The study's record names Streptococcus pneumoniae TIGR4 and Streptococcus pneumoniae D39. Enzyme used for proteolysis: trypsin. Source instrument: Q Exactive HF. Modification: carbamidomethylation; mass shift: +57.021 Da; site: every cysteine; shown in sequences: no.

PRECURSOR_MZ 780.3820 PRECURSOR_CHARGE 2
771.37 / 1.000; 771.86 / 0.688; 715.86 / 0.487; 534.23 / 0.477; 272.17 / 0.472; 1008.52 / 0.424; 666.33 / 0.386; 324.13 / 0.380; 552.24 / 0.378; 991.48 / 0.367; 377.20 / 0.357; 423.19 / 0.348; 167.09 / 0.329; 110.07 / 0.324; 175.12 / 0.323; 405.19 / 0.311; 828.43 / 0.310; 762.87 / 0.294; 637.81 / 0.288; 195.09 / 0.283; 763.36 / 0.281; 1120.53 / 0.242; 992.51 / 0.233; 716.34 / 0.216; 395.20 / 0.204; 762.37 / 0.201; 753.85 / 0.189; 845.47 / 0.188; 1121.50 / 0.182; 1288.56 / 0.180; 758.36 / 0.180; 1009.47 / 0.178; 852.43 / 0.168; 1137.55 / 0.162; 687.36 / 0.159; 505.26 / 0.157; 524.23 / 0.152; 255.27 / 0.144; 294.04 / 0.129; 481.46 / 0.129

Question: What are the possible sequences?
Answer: EVGHEYGTTTGRPR (prob. 99%)

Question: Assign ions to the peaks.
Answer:
175.12 → y1
272.17 → y2
845.47 → y8
1008.52 → y9
1137.55 → y10
637.81 → y11^2
666.33 → y12^2
715.86 → y13^2
423.19 → b4
552.24 → b5
828.43 → y8-NH3
991.48 → y9-NH3
1120.53 → y10-NH3
405.19 → b4-H2O
534.23 → b5-H2O
395.20 → a4
771.37 → parent-H2O^2
771.86 → parent-NH3^2
167.09 → int. GH-CO
195.09 → int. GH
324.13 → int. GHE
110.07 → immonium H

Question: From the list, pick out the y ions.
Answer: y1, y2, y8, y9, y10, y11, y12 and y13.